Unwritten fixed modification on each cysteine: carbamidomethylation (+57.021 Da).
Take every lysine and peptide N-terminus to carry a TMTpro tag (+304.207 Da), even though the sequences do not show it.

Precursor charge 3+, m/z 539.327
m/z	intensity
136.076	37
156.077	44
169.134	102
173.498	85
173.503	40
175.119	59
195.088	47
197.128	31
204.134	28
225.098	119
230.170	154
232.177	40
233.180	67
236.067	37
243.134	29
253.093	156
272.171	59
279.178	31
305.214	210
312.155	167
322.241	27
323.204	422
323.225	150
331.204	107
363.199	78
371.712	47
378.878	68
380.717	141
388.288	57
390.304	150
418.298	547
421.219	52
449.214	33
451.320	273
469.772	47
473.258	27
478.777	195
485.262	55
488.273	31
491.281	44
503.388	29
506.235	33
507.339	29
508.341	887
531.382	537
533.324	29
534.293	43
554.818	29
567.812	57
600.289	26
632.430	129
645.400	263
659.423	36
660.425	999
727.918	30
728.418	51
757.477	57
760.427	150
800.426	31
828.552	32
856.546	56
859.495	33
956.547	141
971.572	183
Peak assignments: int. PV-CO = 169.13; int. HG = 195.09; int. PV = 197.13; int. DH-CO = 225.10; int. LE = 243.13; int. DH = 253.09; cleaved tag = 305.21; int. PVD = 312.16; y3++ = 323.20; y4-H2O++ = 371.71; y4++ = 380.72; a1 = 390.30; b1 = 418.30; int. PVDH = 449.21; y1 = 451.32; y6-H2O++ = 469.77; y6++ = 478.78; a2 = 503.39; int. PVDHG = 506.24; y2 = 508.34; b2 = 531.38; precursor-H2O+++ = 533.32; y7-H2O++ = 534.29; b7++ = 554.82; a3 = 632.43; y3 = 645.40; b3 = 660.43; b4 = 757.48; y4 = 760.43; a5 = 828.55; b5 = 856.55; y5 = 859.50; y6 = 956.55; b6 = 971.57
Peptide call: LLEPVDHGK, 0.99
Calculated mass: 1614.9590 Da | Share of listed intensity explained: 79% | Cleavages seen: 8 of 8 | Order taken from the database: none

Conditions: The biological source of the sample is Rattus norvegicus. Sample details: material: whole brain. Proteins were cut into peptides with trypsin. Fragment spectra were generated by HCD and measured on Orbitrap Fusion.